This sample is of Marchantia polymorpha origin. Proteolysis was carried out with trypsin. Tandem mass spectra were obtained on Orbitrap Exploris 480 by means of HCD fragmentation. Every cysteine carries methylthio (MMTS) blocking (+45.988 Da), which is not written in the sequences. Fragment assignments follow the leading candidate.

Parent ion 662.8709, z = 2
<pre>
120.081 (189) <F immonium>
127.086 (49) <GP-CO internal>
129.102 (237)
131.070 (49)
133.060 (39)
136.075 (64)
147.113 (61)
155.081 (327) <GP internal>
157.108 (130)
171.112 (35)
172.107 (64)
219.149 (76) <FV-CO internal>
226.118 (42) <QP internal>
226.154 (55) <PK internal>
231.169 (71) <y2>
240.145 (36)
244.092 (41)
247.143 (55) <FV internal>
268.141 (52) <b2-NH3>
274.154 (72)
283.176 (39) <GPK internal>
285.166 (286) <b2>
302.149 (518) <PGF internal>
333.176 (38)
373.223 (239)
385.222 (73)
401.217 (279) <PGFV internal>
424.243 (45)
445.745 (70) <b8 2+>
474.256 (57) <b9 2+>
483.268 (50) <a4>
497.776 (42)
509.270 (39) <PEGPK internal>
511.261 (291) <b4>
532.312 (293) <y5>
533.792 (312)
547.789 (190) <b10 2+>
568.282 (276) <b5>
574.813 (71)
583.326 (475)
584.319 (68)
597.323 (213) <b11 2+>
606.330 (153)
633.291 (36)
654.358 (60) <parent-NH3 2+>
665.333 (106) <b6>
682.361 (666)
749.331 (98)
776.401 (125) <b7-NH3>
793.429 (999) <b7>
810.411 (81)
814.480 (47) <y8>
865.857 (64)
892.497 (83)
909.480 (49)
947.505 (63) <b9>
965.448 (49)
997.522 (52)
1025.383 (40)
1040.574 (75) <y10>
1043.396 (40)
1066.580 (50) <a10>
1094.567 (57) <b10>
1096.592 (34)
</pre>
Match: RQPEGPKPGFVL (prob. 0.99)
Theoretical neutral mass: 1323.7299 Da
Mass error: -2.0 ppm
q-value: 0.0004
Source protein: 60S ribosomal protein L21 (AXG93_3893s1150, A0A176WA97)
Peptide ends: one end was not made by the enzyme